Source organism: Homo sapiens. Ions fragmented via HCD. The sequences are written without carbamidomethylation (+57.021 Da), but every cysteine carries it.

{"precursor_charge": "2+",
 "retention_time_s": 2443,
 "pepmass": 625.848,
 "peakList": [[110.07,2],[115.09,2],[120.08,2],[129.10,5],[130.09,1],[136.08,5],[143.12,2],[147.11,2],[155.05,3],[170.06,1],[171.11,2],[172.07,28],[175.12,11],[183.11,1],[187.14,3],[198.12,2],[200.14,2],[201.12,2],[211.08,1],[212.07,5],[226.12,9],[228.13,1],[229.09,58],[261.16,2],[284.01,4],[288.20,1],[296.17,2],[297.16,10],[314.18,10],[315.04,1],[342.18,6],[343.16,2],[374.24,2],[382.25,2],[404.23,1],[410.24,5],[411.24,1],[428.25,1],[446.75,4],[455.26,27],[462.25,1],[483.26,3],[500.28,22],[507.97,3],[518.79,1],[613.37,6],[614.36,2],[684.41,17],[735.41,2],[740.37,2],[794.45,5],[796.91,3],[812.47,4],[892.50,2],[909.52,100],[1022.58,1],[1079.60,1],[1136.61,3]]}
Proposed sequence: NGGIPQALPLDR [99%]
PTMs: none
Share of listed intensity explained: 83%
Bonds covered: 8 of 11
From protein: Hyaluronidase-3 (HYAL3, O43820)
Protein positions: 92-103
What each peak is: y(1) = 175.12 | y(4) = 500.28 | y(5) = 613.37 | y(6) = 684.41 | y(7) = 812.47 | y(8) = 909.52 | y(8)++ = 455.26 | b(2) = 172.07 | b(3) = 229.09 | b(4) = 342.18 | y(4)-NH3 = 483.26 | y(8)-NH3 = 892.50 | y(8)-NH3++ = 446.75 | b(2)-NH3 = 155.05 | b(3)-H2O = 211.08 | b(3)-NH3 = 212.07 | a(4) = 314.18 | internal GI-CO = 143.12 | internal GI = 171.11 | internal PQ-CO = 198.12 | internal PQ = 226.12 | internal GGI = 228.13 | internal PQA = 297.16 | internal IPQA = 410.24